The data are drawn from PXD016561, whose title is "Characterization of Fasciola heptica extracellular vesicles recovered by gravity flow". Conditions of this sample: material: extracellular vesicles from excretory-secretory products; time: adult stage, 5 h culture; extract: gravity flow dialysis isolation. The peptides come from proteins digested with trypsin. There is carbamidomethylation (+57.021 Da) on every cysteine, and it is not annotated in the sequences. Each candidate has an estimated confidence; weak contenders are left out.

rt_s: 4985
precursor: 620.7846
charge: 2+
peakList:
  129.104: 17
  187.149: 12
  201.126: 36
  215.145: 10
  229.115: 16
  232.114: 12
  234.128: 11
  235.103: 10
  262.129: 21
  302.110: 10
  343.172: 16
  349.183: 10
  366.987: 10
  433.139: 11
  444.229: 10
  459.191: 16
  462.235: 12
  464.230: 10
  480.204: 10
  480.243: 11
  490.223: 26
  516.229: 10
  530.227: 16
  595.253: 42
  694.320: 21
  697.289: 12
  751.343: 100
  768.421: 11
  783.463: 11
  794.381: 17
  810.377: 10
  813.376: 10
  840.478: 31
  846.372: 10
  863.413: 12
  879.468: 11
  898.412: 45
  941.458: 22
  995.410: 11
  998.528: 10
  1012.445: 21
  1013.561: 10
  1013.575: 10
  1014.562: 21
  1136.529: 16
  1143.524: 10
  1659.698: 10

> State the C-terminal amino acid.
R, that is, arginine.

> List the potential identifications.
DLNFGVDMSSR
Match probability: 99%
Not ruled out: none in contention

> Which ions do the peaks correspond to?
201.126 is a2+; 229.115 is b2+; 349.183 is y3+; 462.235 is a4+; 490.223 is b4+; 530.227 is b5-NH3+; 595.253 is y5+; 694.320 is y6+; 751.343 is y7+; 898.412 is y8+; 995.410 is y9-NH3+; 1012.445 is y9+

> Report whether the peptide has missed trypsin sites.
Missed cleavages: none.